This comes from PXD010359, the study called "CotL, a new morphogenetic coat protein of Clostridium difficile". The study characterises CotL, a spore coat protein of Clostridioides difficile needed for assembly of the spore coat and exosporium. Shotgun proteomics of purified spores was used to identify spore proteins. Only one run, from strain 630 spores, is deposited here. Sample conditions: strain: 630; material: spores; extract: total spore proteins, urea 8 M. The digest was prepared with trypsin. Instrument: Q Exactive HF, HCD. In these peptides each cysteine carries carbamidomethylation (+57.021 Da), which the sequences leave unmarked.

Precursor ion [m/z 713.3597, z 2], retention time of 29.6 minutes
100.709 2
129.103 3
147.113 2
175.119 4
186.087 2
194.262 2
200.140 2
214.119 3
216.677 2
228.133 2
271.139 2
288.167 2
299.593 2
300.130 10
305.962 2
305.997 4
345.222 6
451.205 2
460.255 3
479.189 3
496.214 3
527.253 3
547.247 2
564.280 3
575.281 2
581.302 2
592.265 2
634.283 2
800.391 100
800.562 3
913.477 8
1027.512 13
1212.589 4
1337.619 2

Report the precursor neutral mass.
Taking the proton mass 1.00728 off the m/z and then multiplying by 2 gives 1424.705 Da.

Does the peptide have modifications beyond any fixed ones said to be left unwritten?
No, there is none to report.

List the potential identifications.
VNGQNIPQDDVAR
Reliability: very strong

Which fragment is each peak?
175.119 (y1); 345.222 (y3); 460.255 (y4); 575.281 (y5); 800.391 (y7); 913.477 (y8); 1027.512 (y9); 1212.589 (y11); 214.119 (b2); 271.139 (b3); 496.214 (b5-17); 186.087 (GQ internal); 200.140 (NI-28 internal); 228.133 (NI internal); 300.130 (NGQ internal)